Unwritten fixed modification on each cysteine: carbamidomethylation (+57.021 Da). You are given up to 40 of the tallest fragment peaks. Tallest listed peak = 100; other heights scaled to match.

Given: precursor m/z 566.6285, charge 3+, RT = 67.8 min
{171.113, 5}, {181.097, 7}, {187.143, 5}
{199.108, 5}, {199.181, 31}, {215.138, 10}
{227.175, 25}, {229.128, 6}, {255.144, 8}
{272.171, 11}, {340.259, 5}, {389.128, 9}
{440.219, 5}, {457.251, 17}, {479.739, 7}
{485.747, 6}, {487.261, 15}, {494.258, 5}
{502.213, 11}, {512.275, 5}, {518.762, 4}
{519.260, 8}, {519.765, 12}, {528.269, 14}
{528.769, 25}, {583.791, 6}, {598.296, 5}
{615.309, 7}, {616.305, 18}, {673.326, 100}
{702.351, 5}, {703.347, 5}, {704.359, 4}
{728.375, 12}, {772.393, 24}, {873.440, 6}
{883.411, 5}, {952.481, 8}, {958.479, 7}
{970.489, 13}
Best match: ILLTDGDPTVGETNPR
ID confidence: very high
Alternative assignments: none
Formula: C72H120N20O27 | Theoretical neutral mass: 1696.8632 Da | Precursor mass error: +0.3 ppm | Cleavages seen: 9 of 15 | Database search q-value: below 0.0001 | Protein's organism: Homo sapiens | Neutral mass: 1696.864 Da | Peptide ends: one end was not made by the enzyme | Order not fixed by the main ion series: T4-D7, T13-N14, P15-R16
Marked peaks: 673.326 -> y(6); 199.181 -> a(2); 227.175 -> b(2); 772.393 -> y(7); 616.305 -> y(5); 487.261 -> y(4); 970.489 -> y(9); 728.375 -> b(7); 272.171 -> y(2); 215.138 -> int LT; 389.128 -> int TDGD; 952.481 -> y(9)-H2O; 255.144 -> y(2)-NH3; 181.097 -> int PT-H2O; 873.440 -> y(8); 485.747 -> y(9)^2; 598.296 -> y(5)-H2O; 199.108 -> int PT; 171.113 -> int PT-CO; 187.143 -> int LT-CO; 340.259 -> b(3)

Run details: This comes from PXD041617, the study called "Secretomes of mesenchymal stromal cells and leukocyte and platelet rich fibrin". The sample is from Homo sapiens. The sample: material: L-PRF conditioned medium; extract: conditioned medium, 3 kDa ultrafiltration. enzyme=trypsin. Fragmentation was carried out by HCD, with LTQ Orbitrap Elite as the instrument.